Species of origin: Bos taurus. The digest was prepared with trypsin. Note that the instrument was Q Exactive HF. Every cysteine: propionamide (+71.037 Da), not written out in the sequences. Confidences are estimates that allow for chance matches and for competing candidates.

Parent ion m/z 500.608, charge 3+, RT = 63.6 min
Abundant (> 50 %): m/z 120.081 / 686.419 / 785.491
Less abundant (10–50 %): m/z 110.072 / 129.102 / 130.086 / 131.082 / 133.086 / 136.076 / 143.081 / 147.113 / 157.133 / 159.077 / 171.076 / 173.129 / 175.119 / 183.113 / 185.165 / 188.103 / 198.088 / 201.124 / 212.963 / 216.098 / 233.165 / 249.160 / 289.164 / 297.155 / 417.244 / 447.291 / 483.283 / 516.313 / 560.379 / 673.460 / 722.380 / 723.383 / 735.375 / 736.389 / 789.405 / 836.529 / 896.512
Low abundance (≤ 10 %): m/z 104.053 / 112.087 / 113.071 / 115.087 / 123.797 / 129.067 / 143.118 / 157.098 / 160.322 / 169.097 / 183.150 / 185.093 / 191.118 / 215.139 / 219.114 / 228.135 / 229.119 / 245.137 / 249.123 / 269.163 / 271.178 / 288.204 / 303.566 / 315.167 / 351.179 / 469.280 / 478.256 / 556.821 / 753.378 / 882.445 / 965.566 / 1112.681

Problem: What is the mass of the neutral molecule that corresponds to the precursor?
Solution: A neutral mass of 1498.802 Da follows from (m/z − 1.00728) × 3.

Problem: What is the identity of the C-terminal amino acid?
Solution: Lysine, i.e. K.

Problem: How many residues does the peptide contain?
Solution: A total of 14 residues.

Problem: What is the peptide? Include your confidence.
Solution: ASSAAFEYIITAKK [confident]

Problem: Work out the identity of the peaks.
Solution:
| m/z | ion |
|---|---|
| 147.11 | y1 |
| 447.29 | y4 |
| 560.38 | y5 |
| 673.46 | y6 |
| 836.53 | y7 |
| 965.57 | y8 |
| 483.28 | y8++ |
| 556.82 | y9++ |
| 159.08 | b2 |
| 129.10 | y1-H2O |
| 130.09 | y1-NH3 |
| 131.08 | a2 |
| 120.08 | imm F |
| 136.08 | imm Y |

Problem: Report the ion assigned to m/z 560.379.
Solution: You are looking at y5 at m/z 560.379, which corresponds to the last 5 residues (ITAKK), charge 1+.

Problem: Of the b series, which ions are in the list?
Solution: b2.

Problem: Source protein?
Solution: Enoyl-CoA hydratase, mitochondrial (ECHS1, Q58DM8), residues 28 to 41 (shared; other genes: 1).